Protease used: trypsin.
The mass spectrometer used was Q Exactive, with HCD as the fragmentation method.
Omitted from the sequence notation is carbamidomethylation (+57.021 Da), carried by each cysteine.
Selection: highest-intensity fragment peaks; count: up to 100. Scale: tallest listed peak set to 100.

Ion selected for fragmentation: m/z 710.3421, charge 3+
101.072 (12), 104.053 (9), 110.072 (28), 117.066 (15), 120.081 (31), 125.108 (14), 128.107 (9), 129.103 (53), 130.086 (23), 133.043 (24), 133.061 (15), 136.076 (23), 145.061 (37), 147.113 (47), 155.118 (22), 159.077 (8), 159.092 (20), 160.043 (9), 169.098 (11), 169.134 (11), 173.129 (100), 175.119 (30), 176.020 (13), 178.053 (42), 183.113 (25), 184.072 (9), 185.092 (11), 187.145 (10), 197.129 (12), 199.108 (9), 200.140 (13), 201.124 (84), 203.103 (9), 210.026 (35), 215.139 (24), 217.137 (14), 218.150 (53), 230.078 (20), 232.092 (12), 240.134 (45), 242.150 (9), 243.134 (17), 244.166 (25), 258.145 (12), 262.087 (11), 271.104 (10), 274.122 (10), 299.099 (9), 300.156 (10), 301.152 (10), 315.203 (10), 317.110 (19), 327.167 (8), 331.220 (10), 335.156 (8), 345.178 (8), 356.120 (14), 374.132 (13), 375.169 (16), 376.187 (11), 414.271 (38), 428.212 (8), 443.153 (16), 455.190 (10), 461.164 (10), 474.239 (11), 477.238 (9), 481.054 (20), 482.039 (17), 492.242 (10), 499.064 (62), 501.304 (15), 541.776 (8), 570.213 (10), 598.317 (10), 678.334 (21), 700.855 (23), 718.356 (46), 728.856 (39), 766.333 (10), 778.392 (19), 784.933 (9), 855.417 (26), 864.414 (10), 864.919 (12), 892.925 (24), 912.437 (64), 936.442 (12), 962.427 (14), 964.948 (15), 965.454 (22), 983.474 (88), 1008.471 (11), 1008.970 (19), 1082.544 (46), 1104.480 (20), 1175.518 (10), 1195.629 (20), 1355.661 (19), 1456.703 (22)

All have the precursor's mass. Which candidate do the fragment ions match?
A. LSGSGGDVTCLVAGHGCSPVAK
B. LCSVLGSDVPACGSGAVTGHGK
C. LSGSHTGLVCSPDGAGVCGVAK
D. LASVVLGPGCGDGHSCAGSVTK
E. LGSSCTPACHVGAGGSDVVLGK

Pick A, LSGSGGDVTCLVAGHGCSPVAK. Per candidate, the matched b and y ions number 27 for A, 3 for B, 9 for C, 3 for D and 10 for E.

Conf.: 99%
Explained peaks:
110.072,H immonium
117.066,internal SG-CO
129.103,y1-H2O
130.086,y1-NH3
133.043,C(cam) immonium
145.061,internal SG
147.113,y1
169.134,internal PV-CO
173.129,a2
183.113,b2-H2O
185.092,internal SP
197.129,internal PV
200.140,y2-H2O
201.124,b2
218.150,y2
230.078,internal GGD
232.092,internal SGS
240.134,b3-H2O
242.150,y5-H2O 2+
258.145,b3
262.087,internal TC
274.122,internal CL
317.110,internal SGGD
327.167,b4-H2O
345.178,b4
375.169,internal TCL
414.271,y4
428.212,y8 2+
474.239,internal VTCL
492.242,y10 2+
501.304,y5
541.776,y11 2+
598.317,y12 2+
678.334,y13 2+
718.356,y7
728.856,y14 2+
778.392,y15 2+
855.417,y8
864.414,y17 2+
864.919,y17 2+ M+1
892.925,y18 2+
912.437,y9
936.442,y19 2+
964.948,y20 2+
965.454,y20 2+ M+1
983.474,y10
1008.471,y21 2+
1008.970,y21 2+ M+1
1082.544,y11
1195.629,y12
1355.661,y13
1456.703,y14